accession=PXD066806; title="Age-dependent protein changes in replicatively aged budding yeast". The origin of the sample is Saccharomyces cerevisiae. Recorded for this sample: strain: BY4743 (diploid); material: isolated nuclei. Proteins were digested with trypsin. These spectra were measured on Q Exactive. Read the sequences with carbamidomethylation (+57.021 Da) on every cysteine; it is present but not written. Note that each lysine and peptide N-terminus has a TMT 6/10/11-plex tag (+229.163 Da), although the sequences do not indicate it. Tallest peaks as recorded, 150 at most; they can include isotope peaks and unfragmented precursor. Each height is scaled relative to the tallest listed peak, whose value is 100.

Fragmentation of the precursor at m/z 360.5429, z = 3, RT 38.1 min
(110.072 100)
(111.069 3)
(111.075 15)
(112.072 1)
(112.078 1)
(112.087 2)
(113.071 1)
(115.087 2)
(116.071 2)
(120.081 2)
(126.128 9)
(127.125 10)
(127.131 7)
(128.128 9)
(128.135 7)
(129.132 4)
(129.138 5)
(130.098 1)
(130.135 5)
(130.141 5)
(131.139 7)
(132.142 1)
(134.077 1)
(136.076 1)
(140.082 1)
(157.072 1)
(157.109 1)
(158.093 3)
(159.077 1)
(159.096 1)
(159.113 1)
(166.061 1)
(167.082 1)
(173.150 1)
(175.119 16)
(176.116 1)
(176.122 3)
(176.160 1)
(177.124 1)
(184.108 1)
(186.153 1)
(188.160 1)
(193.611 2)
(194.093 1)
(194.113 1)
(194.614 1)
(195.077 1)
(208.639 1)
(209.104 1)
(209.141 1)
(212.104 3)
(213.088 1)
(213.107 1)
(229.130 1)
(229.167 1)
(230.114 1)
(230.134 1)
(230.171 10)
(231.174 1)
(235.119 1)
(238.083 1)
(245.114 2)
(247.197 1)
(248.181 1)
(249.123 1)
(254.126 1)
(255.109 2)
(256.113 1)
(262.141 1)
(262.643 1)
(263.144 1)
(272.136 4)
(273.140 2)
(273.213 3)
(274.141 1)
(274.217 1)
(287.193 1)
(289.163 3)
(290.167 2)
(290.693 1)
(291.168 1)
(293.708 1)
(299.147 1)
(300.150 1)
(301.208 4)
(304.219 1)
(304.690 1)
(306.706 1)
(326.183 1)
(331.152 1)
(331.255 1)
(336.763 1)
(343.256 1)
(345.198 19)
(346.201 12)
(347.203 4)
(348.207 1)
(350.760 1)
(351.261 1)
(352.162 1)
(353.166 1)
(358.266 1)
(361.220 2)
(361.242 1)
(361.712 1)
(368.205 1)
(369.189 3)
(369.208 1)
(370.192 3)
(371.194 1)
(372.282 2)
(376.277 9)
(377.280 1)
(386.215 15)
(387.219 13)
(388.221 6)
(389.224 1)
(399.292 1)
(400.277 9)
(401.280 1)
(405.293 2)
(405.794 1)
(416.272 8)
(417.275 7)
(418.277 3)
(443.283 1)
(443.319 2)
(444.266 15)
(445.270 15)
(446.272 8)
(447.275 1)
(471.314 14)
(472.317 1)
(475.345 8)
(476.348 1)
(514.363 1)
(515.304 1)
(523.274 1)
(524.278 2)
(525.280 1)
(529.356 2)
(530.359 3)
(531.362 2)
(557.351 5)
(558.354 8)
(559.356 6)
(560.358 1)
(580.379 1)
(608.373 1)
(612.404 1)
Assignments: 175.119 y1 +R, 289.163 y2 +N, 386.215 y3 +P, 193.611 y3^2+, 523.274 y4 +H, 262.141 y4^2+, 345.198 b1 +D, 444.266 b2 +V, 557.351 b3 +L, 157.109 y1-18, 158.093 y1-17, 272.136 y2-17, 368.205 y3-18, 369.189 y3-17, 416.272 a2, 529.356 a3, 184.108 PN-28 internal, 212.104 PN internal, 235.119 HP internal, 348.207 LHP internal, 447.275 VLHP internal, 110.072 H immonium, 112.087 R-17 immonium, 230.171 whole tag, 126.128 tag reporter, 127.125 tag reporter, 127.131 tag reporter, 128.128 tag reporter, 128.135 tag reporter, 129.132 tag reporter, 129.138 tag reporter, 130.135 tag reporter, 130.141 tag reporter, 131.139 tag reporter, 111.075 H immonium isotope, 112.078 H immonium 2nd isotope, 132.142 tag reporter isotope, 159.096 y1-17 isotope, 176.122 y1 isotope, 177.124 y1 2nd isotope, 194.113 y3^2+ isotope, 194.614 y3^2+ 2nd isotope, 213.107 PN internal isotope, 231.174 whole tag isotope
Plausible peptides:
1. DVLHPNR 0.98
Modified residues: only the fixed ones; Molecular formula: C44[13C]4H79N14[15N]O13; Theoretical neutral mass: 1078.6086 Da; Precursor error: -1.6 ppm; Matched intensity: 59%; Protein match: Small ribosomal subunit protein eS24A (RPS24A, P0CX31); Residues: 26-32; Neutral mass: 1078.607 Da; Termini: one end was not made by the enzyme; Stretches of unproven order: none